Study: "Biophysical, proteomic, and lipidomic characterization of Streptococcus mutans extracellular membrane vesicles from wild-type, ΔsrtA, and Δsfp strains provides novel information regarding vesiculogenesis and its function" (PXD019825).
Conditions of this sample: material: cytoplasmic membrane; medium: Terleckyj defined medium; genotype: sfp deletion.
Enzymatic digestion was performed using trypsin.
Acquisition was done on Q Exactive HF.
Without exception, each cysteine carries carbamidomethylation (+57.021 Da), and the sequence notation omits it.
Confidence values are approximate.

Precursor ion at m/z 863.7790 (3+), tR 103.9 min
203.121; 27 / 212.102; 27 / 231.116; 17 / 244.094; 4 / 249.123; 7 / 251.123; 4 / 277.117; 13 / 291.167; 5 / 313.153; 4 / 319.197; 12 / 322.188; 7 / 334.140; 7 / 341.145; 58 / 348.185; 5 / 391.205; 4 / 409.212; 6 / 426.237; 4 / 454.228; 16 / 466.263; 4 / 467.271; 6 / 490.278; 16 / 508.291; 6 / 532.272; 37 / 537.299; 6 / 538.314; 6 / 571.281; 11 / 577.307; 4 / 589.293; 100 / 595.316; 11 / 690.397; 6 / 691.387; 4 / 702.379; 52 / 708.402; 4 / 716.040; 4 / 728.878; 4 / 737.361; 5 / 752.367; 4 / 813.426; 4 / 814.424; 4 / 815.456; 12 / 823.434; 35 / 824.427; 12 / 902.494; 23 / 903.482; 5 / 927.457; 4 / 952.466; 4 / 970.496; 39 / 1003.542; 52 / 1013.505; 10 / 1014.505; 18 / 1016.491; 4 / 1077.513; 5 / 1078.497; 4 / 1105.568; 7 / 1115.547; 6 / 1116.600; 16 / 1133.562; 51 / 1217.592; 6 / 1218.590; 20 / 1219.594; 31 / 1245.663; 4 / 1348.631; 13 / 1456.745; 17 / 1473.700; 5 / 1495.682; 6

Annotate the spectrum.
y7	589.293
PNE internal	341.145
y11	1003.542
y8	702.379
b10	1133.562
b9	970.496
y6	532.272
b8	823.434
PN internal	212.102
y10	902.494
y15	1456.745
PNEI internal	454.228
b5-H2O	490.278
y9	815.456
b6	595.316
y7-H2O	571.281
a10	1105.568
b3	322.188
b5	508.291
b4	409.212
b10-H2O	1115.547
b7-H2O	690.397
b13++	737.361
y4	348.185
b13	1473.700
y3	291.167
b4-H2O	391.205
b6-H2O	577.307
b7	708.402
y13	1245.663
NE internal	244.094
y15++	728.878

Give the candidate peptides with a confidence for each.
1. ALHSVSIDFYPNEITSLIGPSGSGK - 0.99
Another precursor seems to contribute: VMFEGFSNFQAFATK, 2+, precursor 862.41. Ions: b2 231.116, y3 319.197, y4 466.263, y5 537.299, y9 1013.505, y11 1217.592